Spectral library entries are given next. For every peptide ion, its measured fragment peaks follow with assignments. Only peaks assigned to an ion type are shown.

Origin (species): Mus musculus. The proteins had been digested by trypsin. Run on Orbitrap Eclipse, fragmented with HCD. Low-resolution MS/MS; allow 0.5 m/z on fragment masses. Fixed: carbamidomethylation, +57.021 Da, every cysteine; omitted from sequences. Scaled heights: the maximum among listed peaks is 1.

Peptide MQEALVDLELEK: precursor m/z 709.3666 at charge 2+
243.2, Intensität 0.459 [b(2)-17] | 260.1, Intensität 0.796 [b(2)] | 389.1, Intensität 0.628 [b(3) or y(3)] | 460.2, Intensität 0.258 [b(4)] | 631.3, Intensität 0.357 [y(5)] | 746.5, Intensität 0.505 [y(6)] | 845.4, Intensität 0.645 [y(7)] | 846.3, Intensität 0.203 [y(7) isotope] | 958.5, Intensität 1.000 [y(8)] | 1029.6, Intensität 0.971 [y(9)]
Confidence: 0.99

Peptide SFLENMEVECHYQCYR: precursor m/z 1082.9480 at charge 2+
207.2, Intensität 0.836 [a(2)] | 235.1, Intensität 0.884 [b(2)] | 348.2, Intensität 0.657 [b(3)] | 477.0, Intensität 0.263 [b(4)] | 498.4, Intensität 0.408 [y(3)] | 626.0, Intensität 0.223 [y(4)] | 722.1, Intensität 0.242 [b(6) or y(10)^2+] | 789.2, Intensität 0.621 [y(5)] | 844.8, Intensität 0.453 [y(12)^2+] | 909.4, Intensität 0.586 [y(13)^2+]
914.3, Intensität 0.260 [b(14)^2+] | 926.4, Intensität 1.000 [y(6)] | 950.6, Intensität 0.300 [b(8)] | 965.9, Intensität 0.325 [y(14)^2+]
Confidence: 0.99